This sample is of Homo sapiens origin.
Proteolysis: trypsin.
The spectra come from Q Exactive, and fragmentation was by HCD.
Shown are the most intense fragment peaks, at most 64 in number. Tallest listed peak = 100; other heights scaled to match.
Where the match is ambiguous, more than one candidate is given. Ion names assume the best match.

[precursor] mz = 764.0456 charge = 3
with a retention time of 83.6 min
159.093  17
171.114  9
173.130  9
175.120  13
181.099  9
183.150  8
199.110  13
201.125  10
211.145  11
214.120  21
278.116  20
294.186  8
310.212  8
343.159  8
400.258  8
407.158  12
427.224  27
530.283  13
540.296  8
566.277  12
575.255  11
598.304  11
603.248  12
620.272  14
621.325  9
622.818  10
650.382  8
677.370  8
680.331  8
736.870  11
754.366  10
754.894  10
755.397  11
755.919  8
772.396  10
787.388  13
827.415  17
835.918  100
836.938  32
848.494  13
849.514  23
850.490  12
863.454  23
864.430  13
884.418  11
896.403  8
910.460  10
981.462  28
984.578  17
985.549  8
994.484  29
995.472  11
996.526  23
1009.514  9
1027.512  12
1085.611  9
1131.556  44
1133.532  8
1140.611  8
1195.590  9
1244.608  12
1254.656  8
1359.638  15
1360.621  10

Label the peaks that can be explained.
171.114 internal-IG, 175.120 y1, 181.099 internal-PT-H2O, 199.110 internal-PT, 214.120 internal-NV, 278.116 b3, 407.158 b4, 427.224 internal-PTID, 566.277 y9++, 603.248 b6-NH3, 620.272 b6, 621.325 y5, 622.818 y10++, 677.370 internal-PTIDIH, 680.331 y11++, 736.870 y12++, 787.388 y13++, 827.415 y14-NH3++, 835.918 y14++, 863.454 y7, 994.484 y8, 1131.556 y9, 1244.608 y10, 1359.638 y11

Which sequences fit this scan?
GGYENVPTIDIHMNQIGFER
Est. probability: 99%

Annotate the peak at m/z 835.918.
That peak, m/z 835.918, is y14++: the last 14 residues (PTIDIHMNQIGFER), charge 2+.